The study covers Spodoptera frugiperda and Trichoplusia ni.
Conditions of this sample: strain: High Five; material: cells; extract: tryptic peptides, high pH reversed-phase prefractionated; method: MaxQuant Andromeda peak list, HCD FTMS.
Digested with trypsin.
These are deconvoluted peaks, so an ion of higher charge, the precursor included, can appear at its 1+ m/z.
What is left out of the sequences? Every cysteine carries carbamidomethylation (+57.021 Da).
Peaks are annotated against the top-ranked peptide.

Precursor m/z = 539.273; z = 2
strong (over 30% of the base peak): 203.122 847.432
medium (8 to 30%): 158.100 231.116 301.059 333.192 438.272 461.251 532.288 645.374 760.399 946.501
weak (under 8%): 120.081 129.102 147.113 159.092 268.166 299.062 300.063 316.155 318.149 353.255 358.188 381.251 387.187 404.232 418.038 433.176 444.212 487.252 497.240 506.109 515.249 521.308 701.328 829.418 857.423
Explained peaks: 147.113 y1 +K | 333.192 y2 +W | 404.232 y3 +A | 461.251 y4 +G | 532.288 y5 +A | 645.374 y6 +I | 760.399 y7 +D | 847.432 y8 +S | 946.501 y9 +V | 231.116 b2 +MV | 318.149 b3 +S | 433.176 b4 +D | 129.102 y1-H2O | 829.418 y8-H2O | 203.122 a2 | 387.187 internal SDIA | 159.092 imm. W
Peptide matches:
* MVSDIAGAWK: 99%
Modifications: none
Formula: C48H76N12O14S
Share of listed intensity explained: 78%
Residues the ladder does not order: none